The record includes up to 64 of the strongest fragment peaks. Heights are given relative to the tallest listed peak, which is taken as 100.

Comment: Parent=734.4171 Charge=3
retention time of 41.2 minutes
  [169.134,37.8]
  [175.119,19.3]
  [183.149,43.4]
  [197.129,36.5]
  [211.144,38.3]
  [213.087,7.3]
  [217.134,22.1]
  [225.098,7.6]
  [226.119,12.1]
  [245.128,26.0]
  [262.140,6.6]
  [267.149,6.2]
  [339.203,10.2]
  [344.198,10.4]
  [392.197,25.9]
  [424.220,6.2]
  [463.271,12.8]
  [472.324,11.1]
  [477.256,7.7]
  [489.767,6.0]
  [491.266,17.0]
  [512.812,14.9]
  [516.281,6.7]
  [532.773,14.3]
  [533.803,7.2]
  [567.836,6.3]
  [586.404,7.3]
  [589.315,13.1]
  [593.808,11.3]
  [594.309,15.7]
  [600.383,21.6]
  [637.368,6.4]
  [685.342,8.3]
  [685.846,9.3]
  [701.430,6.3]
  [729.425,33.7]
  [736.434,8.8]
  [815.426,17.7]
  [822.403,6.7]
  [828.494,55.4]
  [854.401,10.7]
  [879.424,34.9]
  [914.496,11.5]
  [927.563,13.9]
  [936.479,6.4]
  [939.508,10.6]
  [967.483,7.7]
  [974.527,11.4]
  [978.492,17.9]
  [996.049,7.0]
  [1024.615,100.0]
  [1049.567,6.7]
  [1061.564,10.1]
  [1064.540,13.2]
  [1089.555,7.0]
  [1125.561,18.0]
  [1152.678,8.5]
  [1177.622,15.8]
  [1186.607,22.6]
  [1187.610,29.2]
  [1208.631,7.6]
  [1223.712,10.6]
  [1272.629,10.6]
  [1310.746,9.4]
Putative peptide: LPLTELSHSAQPVVEQALIR
Conf.: 99%
Competing matches: nothing close
Modified residues: none; Molecular formula: C98H165N27O30; Share of listed intensity explained: 45%; Source protein: 4-hydroxy-tetrahydrodipicolinate synthase (dapA, B6EJT2); Protein positions: 269-288; Protein's organism: Aliivibrio salmonicida; Order not fixed by the main ion series: L1-P2, T4-H8, A17-I19
Labelled peaks:
  [169.134,37.8] (n/a)
  [175.119,19.3] (y1)
  [183.149,43.4] (a2)
  [197.129,36.5] (n/a)
  [211.144,38.3] (b2)
  [213.087,7.3] (n/a)
  [217.134,22.1] (n/a)
  [225.098,7.6] (int SH)
  [226.119,12.1] (int QP)
  [245.128,26.0] (n/a)
  [262.140,6.6] (n/a)
  [267.149,6.2] (n/a)
  [339.203,10.2] (n/a)
  [344.198,10.4] (n/a)
  [392.197,25.9] (n/a)
  [424.220,6.2] (n/a)
  [463.271,12.8] (n/a)
  [472.324,11.1] (y4)
  [477.256,7.7] (n/a)
  [489.767,6.0] (b9++)
  [491.266,17.0] (n/a)
  [512.812,14.9] (y9++)
  [516.281,6.7] (b10-H2O++)
  [532.773,14.3] (n/a)
  [533.803,7.2] (n/a)
  [567.836,6.3] (y10-H2O++)
  [586.404,7.3] (n/a)
  [589.315,13.1] (b11++)
  [593.808,11.3] (n/a)
  [594.309,15.7] (n/a)
  [600.383,21.6] (y5)
  [637.368,6.4] (n/a)
  [685.342,8.3] (n/a)
  [685.846,9.3] (n/a)
  [701.430,6.3] (n/a)
  [729.425,33.7] (y6)
  [736.434,8.8] (n/a)
  [815.426,17.7] (n/a)
  [822.403,6.7] (n/a)
  [828.494,55.4] (y7)
  [854.401,10.7] (n/a)
  [879.424,34.9] (n/a)
  [914.496,11.5] (n/a)
  [927.563,13.9] (y8)
  [936.479,6.4] (n/a)
  [939.508,10.6] (y17++)
  [967.483,7.7] (n/a)
  [974.527,11.4] (n/a)
  [978.492,17.9] (n/a)
  [996.049,7.0] (y18++)
  [1024.615,100.0] (y9)
  [1049.567,6.7] (b10)
  [1061.564,10.1] (n/a)
  [1064.540,13.2] (n/a)
  [1089.555,7.0] (n/a)
  [1125.561,18.0] (n/a)
  [1152.678,8.5] (y10)
  [1177.622,15.8] (b11)
  [1186.607,22.6] (n/a)
  [1187.610,29.2] (n/a)
  [1208.631,7.6] (n/a)
  [1223.712,10.6] (y11)
  [1272.629,10.6] (n/a)
  [1310.746,9.4] (y12)
Further peaks fit a co-eluting peptide: VPFFVGSINM[Oxidation]VDK [z=2] - b2 (197.129); y2 (262.140); b3 (344.198); b4 (491.266); y7 (822.403); y8 (879.424); y9 (978.492); y10 (1125.561); y11 (1272.629)

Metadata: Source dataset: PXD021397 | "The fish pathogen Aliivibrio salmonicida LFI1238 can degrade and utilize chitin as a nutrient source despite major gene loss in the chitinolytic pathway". The sample originates from Aliivibrio salmonicida LFI1238. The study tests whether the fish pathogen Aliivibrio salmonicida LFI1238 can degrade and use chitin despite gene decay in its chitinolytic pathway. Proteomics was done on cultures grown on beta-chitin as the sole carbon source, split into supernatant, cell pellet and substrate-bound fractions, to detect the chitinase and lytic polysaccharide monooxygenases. Conditions of this sample: strain: LFI1238; medium: minimal medium with 1% beta-chitin as sole carbon source; time: mid-exponential phase. Protease: trypsin. Tandem mass spectra were obtained on Q Exactive by means of HCD fragmentation.